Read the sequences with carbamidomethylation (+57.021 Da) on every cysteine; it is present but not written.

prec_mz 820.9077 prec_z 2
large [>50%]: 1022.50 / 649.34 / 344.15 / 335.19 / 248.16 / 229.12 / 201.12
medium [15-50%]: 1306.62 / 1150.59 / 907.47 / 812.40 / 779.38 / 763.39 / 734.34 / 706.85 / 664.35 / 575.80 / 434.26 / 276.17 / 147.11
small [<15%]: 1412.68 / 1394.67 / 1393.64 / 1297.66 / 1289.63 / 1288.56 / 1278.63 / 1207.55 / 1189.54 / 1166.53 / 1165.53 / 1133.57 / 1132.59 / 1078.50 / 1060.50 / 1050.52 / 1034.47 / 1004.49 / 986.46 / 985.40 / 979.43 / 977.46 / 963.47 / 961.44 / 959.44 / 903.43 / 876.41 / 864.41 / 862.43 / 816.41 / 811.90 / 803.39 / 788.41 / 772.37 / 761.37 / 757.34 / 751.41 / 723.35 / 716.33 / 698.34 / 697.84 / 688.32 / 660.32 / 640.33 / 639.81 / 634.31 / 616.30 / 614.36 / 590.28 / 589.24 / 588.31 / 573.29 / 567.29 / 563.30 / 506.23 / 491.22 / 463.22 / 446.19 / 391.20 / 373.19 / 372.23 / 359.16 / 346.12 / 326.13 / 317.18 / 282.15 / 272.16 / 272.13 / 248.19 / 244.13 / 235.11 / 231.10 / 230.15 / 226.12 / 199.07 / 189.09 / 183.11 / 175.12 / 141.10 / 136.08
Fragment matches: 147.11 (y1 +K), 248.16 (y2 +T), 335.19 (y3 +S), 434.26 (y4 +V), 563.30 (y5 +E), 664.35 (y6 +T), 779.38 (y7 +D), 907.47 (y8 +K), 1022.50 (y9 +D), 1150.59 (y10 +K), 575.80 (y10++), 1297.66 (y11 +F), 649.34 (y11++), 1412.68 (y12 +D), 706.85 (y12++), 763.39 (y13++ +L), 229.12 (b2 +DL), 344.15 (b3 +D), 491.22 (b4 +F), 734.34 (b6 +KD), 862.43 (b7 +K), 977.46 (b8 +D), 1078.50 (b9 +T), 1207.55 (b10 +E), 1306.62 (b11 +V), 1393.64 (b12 +S), 230.15 (y2-H2O), 317.18 (y3-H2O), 761.37 (y7-H2O), 1004.49 (y9-H2O), 1132.59 (y10-H2O), 1133.57 (y10-NH3), 567.29 (y10-NH3++), 640.33 (y11-H2O++), 1394.67 (y12-H2O), 697.84 (y12-H2O++), 698.34 (y12-NH3++), 326.13 (b3-H2O), 716.33 (b6-H2O), 959.44 (b8-H2O), 1060.50 (b9-H2O), 1189.54 (b10-H2O), 688.32 (b12-H2O++), 201.12 (a2), 463.22 (a4), 1050.52 (a9), 1278.63 (a11), 811.90 (prec-H2O++), 812.40 (prec-NH3++), 189.09 (internal-ST), 231.10 (internal-TE), 244.13 (internal-KD), 276.17 (internal-FK), 346.12 (internal-DTE), 359.16 (internal-DKD), 372.23 (internal-KDK), 391.20 (internal-DFK), 506.23 (internal-DFKD)
Putative peptide: DLDFKDKDTEVSTK - 99%
Modified residues: none; Molecular formula: C70H113N17O28; Mass error: +4.1 ppm; Share of listed intensity explained: 82%; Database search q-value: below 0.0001; Taxon: Mus musculus; Observed mass: 1639.801 Da; Order not shown by the fragments: none

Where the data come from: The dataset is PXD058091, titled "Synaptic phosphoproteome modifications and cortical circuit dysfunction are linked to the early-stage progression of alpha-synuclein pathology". Species: Mus musculus. Digestion: trypsin. Measured on Orbitrap Fusion Lumos (HCD).